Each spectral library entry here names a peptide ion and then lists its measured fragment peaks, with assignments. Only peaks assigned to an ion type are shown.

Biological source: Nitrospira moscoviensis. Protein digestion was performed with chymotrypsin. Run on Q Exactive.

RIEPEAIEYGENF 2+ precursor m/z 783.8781
(120.081,96) imm. F
(136.076,87) imm. Y
(159.076,20) internal GE-CO
(166.087,33) y(1)
(187.072,45) internal GE
(193.098,6) internal YG-CO
(199.108,8) internal EP-CO
(215.139,5) internal IE-CO
(221.092,40) internal YG
(226.082,12) internal EN-H2O
(227.102,10) internal EP
(243.135,6) internal IE
(244.093,10) internal EN
(263.103,37) y(2)-NH3
(270.191,5) b(2)
(280.129,32) y(2)
(283.105,6) internal GEN-H2O
(298.141,7) internal PEA
(301.115,11) internal GEN
(350.135,12) internal EYG
(371.241,8) a(3)
(399.235,37) b(3)
(448.187,8) y(4)-H2O
(625.333,27) b(5)
(668.378,11) a(6)
(696.370,49) b(6)
(781.459,43) a(7)
(809.452,43) b(7)
(910.503,28) a(8)
(921.470,10) b(8)-NH3
(938.495,100) b(8)
(1073.561,20) a(9)
(1101.569,16) b(9)
(1130.592,5) a(10)
(1158.581,18) b(10)
(1259.626,29) a(11)
(1287.628,21) b(11)
Confidence: confident, 99%

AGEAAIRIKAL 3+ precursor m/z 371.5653
(84.045,10) imm. E-H2O
(84.082,25) imm. K-NH3
(86.097,100) imm. L/I
(101.071,13) a(2)
(102.056,15) imm. E
(112.088,3) imm. R-NH3
(114.092,2) y(1)-H2O
(129.066,15) b(2)
(132.102,42) y(1)
(185.129,2) y(2)-H2O
(203.139,9) y(2)
(258.109,10) b(3)
(329.147,2) b(4)
(331.235,3) y(3)
(398.288,3) internal RIK
(412.266,3) internal AAIR
(428.295,5) y(8)++
(455.778,2) b(9)++
(511.371,3) internal IRIK
(600.420,5) y(5)
(713.506,7) y(6)
(784.543,8) y(7)
(855.580,11) y(8)
Confidence: confident, 99%

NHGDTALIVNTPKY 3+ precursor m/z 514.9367
(110.072,54) imm. H
(136.076,33) imm. Y
(182.082,16) y(1)
(235.083,25) b(2)-NH3
(252.110,47) b(2)
(309.130,8) b(3)
(310.176,34) y(2)
(327.204,19) internal IVN
(407.230,95) y(3)
(424.157,16) b(4)
(507.194,16) b(5)-H2O
(508.275,20) y(4)
(525.207,21) b(5)
(568.247,16) a(6)
(578.231,43) b(6)-H2O
(579.222,24) b(6)-NH3
(596.243,100) b(6)
(604.314,24) y(5)-H2O
(622.320,23) y(5)
(681.330,19) a(7)
(691.313,12) b(7)-H2O
(692.299,18) b(7)-NH3
(703.375,8) y(6)-H2O
(709.328,78) b(7)
(714.878,8) y(13)++
(721.389,37) y(6)
(822.410,16) b(8)
(834.473,20) y(7)
Confidence: confident, 99%

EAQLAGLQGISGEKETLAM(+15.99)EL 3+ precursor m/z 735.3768
(173.093,14) a(2)
(183.077,24) b(2)-H2O
(201.088,12) b(2)
(240.135,9) internal GIS-H2O
(242.150,29) internal LAG
(243.134,72) y(2)-H2O
(258.145,6) internal GIS
(261.146,8) y(2)
(299.174,14) internal GLQ
(311.136,100) b(3)-H2O
(313.187,9) internal AQL
(329.146,42) b(3)
(344.181,7) y(3)-CH4SO
(348.121,10) internal AM(+15.99)E
(356.196,8) internal GLQG
(370.209,7) internal QLAG
(390.171,5) y(3)-H2O
(408.182,15) y(3)
(424.218,21) b(4)-H2O
(442.228,11) b(4)
(495.255,11) b(5)-H2O
(513.266,6) b(5)
(552.280,12) b(6)-H2O
(570.288,9) b(6)
(665.365,5) b(7)-H2O
(683.371,7) b(7)
(729.381,6) precursor-H2O+++
(798.409,6) b(16)-NH3++
(850.450,6) b(9)-H2O
(851.443,5) b(9)-NH3
(868.455,7) b(9)
(1159.589,9) y(11)-CH4SO
(1223.584,7) y(11)
Confidence: confident, 99%